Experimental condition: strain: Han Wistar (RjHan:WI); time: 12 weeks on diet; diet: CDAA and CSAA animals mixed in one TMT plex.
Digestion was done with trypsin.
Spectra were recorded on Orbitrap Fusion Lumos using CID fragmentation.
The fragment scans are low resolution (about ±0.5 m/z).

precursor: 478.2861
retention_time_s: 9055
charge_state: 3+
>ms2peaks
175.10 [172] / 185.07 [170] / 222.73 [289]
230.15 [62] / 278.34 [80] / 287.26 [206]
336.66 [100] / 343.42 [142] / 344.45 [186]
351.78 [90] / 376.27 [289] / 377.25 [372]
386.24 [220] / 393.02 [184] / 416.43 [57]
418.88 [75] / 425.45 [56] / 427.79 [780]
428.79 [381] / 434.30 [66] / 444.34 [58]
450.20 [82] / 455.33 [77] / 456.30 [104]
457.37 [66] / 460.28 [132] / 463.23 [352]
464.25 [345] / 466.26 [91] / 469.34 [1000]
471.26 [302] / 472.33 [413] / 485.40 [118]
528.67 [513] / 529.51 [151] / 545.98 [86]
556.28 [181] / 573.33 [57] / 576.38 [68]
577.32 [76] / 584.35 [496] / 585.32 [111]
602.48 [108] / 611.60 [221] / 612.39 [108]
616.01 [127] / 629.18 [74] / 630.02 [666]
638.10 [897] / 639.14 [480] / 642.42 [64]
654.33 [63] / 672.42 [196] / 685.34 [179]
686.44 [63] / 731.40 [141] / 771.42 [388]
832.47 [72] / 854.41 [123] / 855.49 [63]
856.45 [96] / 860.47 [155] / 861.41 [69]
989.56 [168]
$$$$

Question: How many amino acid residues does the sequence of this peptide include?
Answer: It has 9 residues.

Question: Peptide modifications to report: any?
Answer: Yes. To be listed: a TMT 6/10/11-plex tag on the N-terminus.

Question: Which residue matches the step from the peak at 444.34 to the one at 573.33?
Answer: A gap of 128.99 fits glutamate (E), residue mass 129.04.

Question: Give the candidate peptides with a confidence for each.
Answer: [TMT6plex]-LQLFEELRR (99%)

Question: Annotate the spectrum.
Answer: b(8) 2+ 630.02, b(3) 584.35, parent-H2O 3+ 472.33, b(2) 471.26, y(3) 2+ 222.73, y(4) 2+ 287.26, a(3) or y(4)-NH3 556.28, y(5)-NH3 685.34, y(1) 175.10, b(6) 989.56, b(5) 860.47, b(1) or y(5)-NH3 2+ 343.42, b(4) 731.40, b(3) iso1 585.32, y(5) 2+ 351.78, y(8) 2+ 545.98, b(5) iso1 861.41, y(5)-NH3 iso1 686.44, y(3) 444.34, y(6)-H2O 2+ 416.43, y(4) 573.33, y(6) 2+ 425.45

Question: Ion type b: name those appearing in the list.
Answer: b2, b3, b4, b5, b6 and b8.

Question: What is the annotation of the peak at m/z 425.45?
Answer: m/z 425.45 is assigned as y(6) 2+, that is, the last 6 residues (FEELRR), charge 2+.